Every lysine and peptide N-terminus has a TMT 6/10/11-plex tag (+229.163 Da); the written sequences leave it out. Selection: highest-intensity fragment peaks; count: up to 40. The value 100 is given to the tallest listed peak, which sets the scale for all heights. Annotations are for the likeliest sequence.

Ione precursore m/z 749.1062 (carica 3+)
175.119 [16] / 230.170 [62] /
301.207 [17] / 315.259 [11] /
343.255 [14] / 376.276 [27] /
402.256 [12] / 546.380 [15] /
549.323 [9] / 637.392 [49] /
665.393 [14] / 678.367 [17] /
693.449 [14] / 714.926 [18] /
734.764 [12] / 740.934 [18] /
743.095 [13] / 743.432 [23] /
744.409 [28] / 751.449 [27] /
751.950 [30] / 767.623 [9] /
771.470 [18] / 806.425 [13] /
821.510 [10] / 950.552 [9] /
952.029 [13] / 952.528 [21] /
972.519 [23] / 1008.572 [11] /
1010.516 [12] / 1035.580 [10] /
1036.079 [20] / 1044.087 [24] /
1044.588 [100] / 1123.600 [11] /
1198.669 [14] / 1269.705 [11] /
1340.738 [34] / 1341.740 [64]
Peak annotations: [(175.119, "y1"), (637.392, "y10 2+"), (751.449, "y12 2+"), (952.029, "y16 2+"), (343.255, "b1"), (744.409, "b5"), (972.519, "b7"), (665.393, "b8 2+"), (714.926, "b9 2+"), (771.470, "b10 2+"), (315.259, "a1"), (743.095, "precursor-H2O 3+"), (743.432, "precursor-NH3 3+"), (230.170, "whole tag"), (751.950, "y12 2+ isotope"), (952.528, "y16 2+ isotope")]
Matches:
#1 LTNADIDKVILNGGSTR (confidence 90%)
Matched intensity: 43%; Bond coverage: 7 of 16; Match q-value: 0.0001; Residues the ladder does not order: T2-D5, I6-D7, L11-T16
Further peaks fit a co-eluting peptide: ATFEQFGIK (2+), giving y1 376.276, b2 402.256, y3 546.380, b3 549.323, b4 678.367, y4 693.449, b5 806.425, y5 821.510, y6 950.552, b7 1010.516, b8 1123.600, y8 1198.669

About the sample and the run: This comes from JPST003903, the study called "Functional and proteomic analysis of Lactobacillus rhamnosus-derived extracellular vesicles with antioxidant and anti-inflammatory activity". This sample is of Lacticaseibacillus rhamnosus origin. The digesting enzyme was trypsin. Fragmentation: HCD.